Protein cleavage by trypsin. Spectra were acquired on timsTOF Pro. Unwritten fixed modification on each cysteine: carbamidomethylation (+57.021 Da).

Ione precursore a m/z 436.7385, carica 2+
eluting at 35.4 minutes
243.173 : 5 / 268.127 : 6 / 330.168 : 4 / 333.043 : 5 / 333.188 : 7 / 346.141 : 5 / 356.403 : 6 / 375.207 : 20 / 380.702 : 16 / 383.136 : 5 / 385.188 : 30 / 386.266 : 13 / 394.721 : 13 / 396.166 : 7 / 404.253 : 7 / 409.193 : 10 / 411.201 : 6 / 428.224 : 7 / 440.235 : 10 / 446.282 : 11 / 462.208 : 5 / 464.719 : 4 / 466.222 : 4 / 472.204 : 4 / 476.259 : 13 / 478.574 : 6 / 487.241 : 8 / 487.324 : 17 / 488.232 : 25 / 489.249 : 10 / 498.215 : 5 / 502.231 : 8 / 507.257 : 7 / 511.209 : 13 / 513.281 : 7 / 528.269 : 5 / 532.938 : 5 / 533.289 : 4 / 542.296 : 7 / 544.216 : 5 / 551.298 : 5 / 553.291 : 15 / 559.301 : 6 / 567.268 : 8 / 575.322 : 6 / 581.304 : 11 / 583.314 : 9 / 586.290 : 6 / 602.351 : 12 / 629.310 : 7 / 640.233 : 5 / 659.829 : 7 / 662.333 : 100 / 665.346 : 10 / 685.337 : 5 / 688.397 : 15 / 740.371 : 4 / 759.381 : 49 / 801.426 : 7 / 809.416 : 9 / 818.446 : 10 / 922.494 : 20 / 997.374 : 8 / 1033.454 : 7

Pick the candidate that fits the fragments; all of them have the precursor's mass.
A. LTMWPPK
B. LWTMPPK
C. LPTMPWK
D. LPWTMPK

D (LPWTMPK). How many b and y ions match? 2 for A, 2 for B, 3 for C and 5 for D.

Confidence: 0.98
What each peak is:
375.207 → y3
476.259 → y4
662.333 → y5
759.381 → y6
629.310 → b5
428.224 → precursor-NH3++
385.188 → PWT internal